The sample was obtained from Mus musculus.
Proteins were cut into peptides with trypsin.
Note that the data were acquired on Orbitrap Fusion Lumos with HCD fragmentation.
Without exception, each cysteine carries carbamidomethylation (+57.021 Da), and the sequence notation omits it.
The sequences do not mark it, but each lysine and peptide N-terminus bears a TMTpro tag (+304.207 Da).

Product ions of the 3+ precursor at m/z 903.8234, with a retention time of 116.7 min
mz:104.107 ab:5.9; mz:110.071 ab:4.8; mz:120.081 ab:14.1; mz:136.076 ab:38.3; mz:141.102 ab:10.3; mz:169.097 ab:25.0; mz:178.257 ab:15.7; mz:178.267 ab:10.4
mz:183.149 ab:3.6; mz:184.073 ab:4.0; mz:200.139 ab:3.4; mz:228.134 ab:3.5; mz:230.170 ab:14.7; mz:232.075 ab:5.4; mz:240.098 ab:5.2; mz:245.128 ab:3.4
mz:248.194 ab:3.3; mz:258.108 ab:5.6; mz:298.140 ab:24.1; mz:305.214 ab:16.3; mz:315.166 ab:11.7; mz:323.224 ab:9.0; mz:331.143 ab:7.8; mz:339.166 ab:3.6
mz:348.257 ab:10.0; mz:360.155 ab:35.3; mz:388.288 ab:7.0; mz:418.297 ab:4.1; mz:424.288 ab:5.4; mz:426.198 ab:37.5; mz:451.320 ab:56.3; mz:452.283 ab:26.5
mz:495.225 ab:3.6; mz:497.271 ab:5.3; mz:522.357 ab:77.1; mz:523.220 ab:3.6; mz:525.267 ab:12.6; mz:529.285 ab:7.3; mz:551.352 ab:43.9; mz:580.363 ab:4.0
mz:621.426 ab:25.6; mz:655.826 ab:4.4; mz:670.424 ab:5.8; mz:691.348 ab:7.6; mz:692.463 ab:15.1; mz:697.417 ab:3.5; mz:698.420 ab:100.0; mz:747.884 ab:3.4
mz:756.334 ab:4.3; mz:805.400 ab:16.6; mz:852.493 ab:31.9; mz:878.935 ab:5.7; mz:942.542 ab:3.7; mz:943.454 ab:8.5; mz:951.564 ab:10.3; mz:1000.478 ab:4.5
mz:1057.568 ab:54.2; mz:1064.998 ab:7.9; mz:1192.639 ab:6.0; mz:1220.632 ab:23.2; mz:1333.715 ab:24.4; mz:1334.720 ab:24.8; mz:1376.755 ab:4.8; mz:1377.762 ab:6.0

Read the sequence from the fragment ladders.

The 3+ precursor ion, m/z 903.8234, has neutral mass 2708.448 Da.

y ladder (C-terminus first), start = water + proton (19.018):
y1 451.320: +432.302 = K(+304.21)
y2 522.357: +71.037 = A
y3 621.426: +99.069 = V
y4 692.463: +71.037 = A
y5 852.493: +160.030 = C(+57.02)
y6 951.564: +99.071 = V
y(n) 1376.755: +425.191 = a gap, left open
MH+ - last y ion: 1332.70 = a gap, left open

b ladder, starting at 1.007 for a proton, read from the N-terminus:
b1 452.283: +451.276 = F with the terminal +304.21
b2 551.352: +99.069 = V
b3 698.420: +147.068 = F
b5 942.542: +244.122 = tentatively F + P, or L/I + M, order unknown
b6 1057.568: +115.026 = D
b7 1220.632: +163.064 = Y
b8 1333.715: +113.083 = L/I

These singly charged ions give only part of the sequence: FVF<gap 244.122>DYL<gap 425.191>VCAVAK. L stands for leucine or isoleucine, which have the same mass.

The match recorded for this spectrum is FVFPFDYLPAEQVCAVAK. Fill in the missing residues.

Gap 244.122 -> PF (244.121)
Gap 425.191 -> PAEQ (425.191)
The whole peptide comes to 2708.453 Da, against 2708.448 measured.

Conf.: 0.99
Ion assignments: 120.081 immonium F; 136.076 immonium Y; 141.102 internal PA-CO; 169.097 internal PA; 200.139 internal QV-CO; 228.134 internal QV; 232.075 internal CA; 240.098 internal EQ-H2O; 245.128 internal FP; 258.108 internal EQ; 298.140 internal PAE; 305.214 tag ion; 331.143 internal VCA; 360.155 internal PFD; 424.288 a1; 426.198 internal PAEQ; 451.320 y1; 452.283 b1; 522.357 y2; 523.220 internal PFDY; 525.267 internal PAEQV; 551.352 b2; 621.426 y3; 670.424 a3; 692.463 y4; 698.420 b3; 852.493 y5; 942.542 b5; 951.564 y6; 1057.568 b6; 1192.639 a7; 1220.632 b7; 1333.715 b8; 1334.720 b8 M+1; 1376.755 y10; 1377.762 y10 M+1